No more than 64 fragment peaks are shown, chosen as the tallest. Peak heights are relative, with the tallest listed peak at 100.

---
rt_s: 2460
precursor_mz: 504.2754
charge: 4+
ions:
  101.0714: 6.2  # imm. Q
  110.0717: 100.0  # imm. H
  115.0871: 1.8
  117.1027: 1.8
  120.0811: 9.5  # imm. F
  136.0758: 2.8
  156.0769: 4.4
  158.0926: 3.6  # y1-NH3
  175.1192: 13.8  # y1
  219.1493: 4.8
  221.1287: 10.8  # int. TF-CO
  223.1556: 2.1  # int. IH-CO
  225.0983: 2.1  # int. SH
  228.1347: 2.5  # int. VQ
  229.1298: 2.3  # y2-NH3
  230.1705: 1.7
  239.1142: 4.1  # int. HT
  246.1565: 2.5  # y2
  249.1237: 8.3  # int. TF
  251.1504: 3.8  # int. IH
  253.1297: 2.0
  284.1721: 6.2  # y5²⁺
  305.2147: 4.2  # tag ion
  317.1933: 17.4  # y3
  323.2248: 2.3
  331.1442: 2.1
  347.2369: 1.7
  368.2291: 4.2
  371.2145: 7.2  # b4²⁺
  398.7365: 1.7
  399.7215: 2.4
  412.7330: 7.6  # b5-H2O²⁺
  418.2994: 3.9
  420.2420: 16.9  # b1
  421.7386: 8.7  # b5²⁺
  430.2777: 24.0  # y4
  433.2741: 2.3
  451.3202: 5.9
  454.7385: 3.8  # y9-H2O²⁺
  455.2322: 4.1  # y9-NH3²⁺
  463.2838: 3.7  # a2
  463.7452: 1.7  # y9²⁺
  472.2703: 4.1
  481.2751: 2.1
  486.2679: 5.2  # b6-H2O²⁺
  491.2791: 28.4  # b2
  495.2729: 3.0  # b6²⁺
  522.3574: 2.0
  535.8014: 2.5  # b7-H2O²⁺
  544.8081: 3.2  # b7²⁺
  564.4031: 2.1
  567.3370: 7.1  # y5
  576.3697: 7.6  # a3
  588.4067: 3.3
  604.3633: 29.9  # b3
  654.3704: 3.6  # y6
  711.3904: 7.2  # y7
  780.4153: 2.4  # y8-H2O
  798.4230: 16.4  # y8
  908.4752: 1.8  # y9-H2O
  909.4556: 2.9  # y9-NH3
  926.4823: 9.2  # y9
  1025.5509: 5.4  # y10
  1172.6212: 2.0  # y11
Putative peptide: [TMTpro]-N[Deamidated]AIHTFVQSGSHLAAR
How sure: 0.99
Chemical formula: C82[13C]7H141N25[15N]2O26; Cleavages seen: 15 of 15; Protein match: Catalase (CAT, P04040); Position in protein: 507-522; Taxon: Homo sapiens; Neutral mass: 2013.072 Da; Order not fixed by the main ion series: none

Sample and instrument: The biological material was derived from Homo sapiens. The sample: material: cells; health: childhood B cell precursor acute lymphoblastic leukemia; extract: soluble protein after heat treatment; fraction: 55. For digestion, trypsin was used. For these measurements the instrument was Q Exactive HF and fragmentation was done by HCD.